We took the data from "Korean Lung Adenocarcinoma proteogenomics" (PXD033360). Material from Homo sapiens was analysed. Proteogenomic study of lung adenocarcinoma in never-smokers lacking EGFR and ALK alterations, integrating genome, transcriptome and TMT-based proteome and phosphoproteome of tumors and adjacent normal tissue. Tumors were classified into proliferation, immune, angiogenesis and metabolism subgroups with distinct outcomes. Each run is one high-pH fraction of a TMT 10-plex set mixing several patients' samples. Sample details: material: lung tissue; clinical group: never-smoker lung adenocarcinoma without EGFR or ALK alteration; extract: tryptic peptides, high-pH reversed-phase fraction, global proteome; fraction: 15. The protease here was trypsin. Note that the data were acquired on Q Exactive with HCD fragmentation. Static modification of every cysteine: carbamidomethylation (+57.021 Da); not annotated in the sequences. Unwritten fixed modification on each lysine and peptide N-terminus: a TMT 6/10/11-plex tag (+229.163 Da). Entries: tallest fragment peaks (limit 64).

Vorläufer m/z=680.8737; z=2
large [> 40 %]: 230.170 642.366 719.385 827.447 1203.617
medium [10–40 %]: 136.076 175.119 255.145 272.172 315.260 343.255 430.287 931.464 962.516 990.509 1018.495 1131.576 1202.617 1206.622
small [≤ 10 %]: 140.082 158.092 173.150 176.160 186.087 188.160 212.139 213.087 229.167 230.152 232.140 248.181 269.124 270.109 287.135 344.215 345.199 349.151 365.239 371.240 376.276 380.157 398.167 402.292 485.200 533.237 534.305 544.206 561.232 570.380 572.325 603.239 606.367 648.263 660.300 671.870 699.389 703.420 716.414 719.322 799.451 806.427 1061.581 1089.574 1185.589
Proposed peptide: LSPDGQYVPR 99%
Molecular formula: C58[13C]4H98N15[15N]O18
Precursor error: -1.5 ppm
Intensity explained: 75%
Backbone bonds with an ion: 8 of 9
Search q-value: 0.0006
Peptide ends: one end was not made by the enzyme
Assignments:
m/z 719.385: y6
m/z 230.170: tag ion
m/z 827.447: b6
m/z 642.366: b4
m/z 343.255: b1
m/z 430.287: b2
m/z 272.172: y2
m/z 255.145: y2-NH3
m/z 136.076: imm(Y)
m/z 315.260: a1
m/z 1018.495: y9
m/z 990.509: b7
m/z 931.464: y8
m/z 175.119: y1
m/z 962.516: a7
m/z 799.451: a6
m/z 398.167: internal PDGQ
m/z 699.389: b5
m/z 402.292: a2
m/z 349.151: internal GQY
m/z 186.087: internal GQ
m/z 371.240: y3
m/z 1089.574: b8
m/z 158.092: y1-NH3
m/z 561.232: internal PDGQY
m/z 534.305: y4
m/z 660.300: internal PDGQYV
m/z 671.870: precursor-H2O++
m/z 1061.581: a8
m/z 213.087: internal PD
m/z 270.109: internal PDG